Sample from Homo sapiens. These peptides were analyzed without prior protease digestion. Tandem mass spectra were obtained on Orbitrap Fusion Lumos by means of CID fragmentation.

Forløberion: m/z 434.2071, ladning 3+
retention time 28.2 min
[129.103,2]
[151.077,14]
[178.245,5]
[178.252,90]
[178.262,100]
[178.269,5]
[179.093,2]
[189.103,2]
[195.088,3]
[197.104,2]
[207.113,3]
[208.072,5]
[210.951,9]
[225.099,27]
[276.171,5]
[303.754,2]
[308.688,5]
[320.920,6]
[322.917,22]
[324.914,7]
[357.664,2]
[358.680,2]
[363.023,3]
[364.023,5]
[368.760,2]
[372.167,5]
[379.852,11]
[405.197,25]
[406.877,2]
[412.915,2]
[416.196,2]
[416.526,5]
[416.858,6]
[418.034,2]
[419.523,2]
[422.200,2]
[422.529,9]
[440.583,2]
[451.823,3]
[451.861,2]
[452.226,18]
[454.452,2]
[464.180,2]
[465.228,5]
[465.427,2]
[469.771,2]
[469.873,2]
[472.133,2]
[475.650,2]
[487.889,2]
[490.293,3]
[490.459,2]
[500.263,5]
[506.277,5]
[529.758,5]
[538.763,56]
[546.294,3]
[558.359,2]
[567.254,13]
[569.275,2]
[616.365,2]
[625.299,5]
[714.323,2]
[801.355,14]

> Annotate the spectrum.
y3+ +NRY = 452.226, y4+ +D = 567.254, y5+ +F = 714.323, y5++ = 357.664, y6+ +S = 801.355, y7++ +K = 465.228, y8++ +F = 538.763, y9+++ +H = 405.197, b2+ +SH = 225.099, b3+ +F = 372.167, b4+ +K = 500.263, y8-H2O++ = 529.758, b6-H2O++ = 358.680, b7-H2O++ = 416.196, a2+ = 197.104, internal SFDN = 464.180

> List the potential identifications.
SHFKSFDNRY
Assignment confidence: confident, 99%
Competing matches: n/a